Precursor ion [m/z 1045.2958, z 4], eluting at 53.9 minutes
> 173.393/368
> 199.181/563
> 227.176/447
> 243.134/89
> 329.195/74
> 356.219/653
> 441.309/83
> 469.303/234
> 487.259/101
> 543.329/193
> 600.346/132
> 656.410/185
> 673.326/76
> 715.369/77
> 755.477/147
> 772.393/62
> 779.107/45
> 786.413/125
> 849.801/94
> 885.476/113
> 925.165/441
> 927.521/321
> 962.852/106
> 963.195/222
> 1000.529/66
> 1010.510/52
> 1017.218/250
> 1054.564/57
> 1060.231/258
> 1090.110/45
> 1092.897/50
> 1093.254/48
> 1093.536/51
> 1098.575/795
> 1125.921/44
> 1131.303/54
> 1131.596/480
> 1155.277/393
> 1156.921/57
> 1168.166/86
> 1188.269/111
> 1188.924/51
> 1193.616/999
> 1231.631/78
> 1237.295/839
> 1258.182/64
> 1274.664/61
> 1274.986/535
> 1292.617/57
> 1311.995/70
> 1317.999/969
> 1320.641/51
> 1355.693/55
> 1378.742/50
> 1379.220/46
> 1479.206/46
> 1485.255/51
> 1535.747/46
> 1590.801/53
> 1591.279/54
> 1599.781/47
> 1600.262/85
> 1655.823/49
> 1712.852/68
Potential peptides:
  IIELMDAVDEYIPEPDRPLDRPFLMPIEDVLTIPGR | 0.99
PTMs: none; Formula: C189H301N45O57S2; Monoisotopic mass: 4177.1479 Da; Precursor neutral mass: 4177.154 Da
Identified fragments:
329.195,y3
543.329,y5
656.410,y6
755.477,y7
927.521,y16++
1090.110,y19++
1168.166,y20++
779.107,y20+++
849.801,y22+++
925.165,y24+++
962.852,y25+++
1017.218,y26+++
1060.231,y27+++
1098.575,y28+++
1131.596,y29+++
1155.277,y30+++
1193.616,y31+++
1237.295,y32+++
1274.986,y33+++
1317.999,y34+++
1355.693,y35+++
227.176,b2
356.219,b3
469.303,b4
600.346,b5
715.369,b6
786.413,b7
885.476,b8
1292.617,b11
1485.255,b25++
1378.742,y24-NH3++
199.181,a2
441.309,a4
243.134,IE internal
487.259,IELM internal

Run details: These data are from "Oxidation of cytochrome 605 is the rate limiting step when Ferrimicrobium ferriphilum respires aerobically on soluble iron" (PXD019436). Sample source (organism): Ferrimicrobium acidiphilum DSM 19497. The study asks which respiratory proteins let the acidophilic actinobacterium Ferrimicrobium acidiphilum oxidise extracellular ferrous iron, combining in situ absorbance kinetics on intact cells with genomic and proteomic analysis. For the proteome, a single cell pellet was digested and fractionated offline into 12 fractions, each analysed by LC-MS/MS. Conditions of this sample: run type: fraction series; strain: DSM 19497; material: cells; fraction: basic reverse phase fraction 03. Protein digestion was performed with trypsin. How were the spectra acquired? On Orbitrap Fusion, using HCD.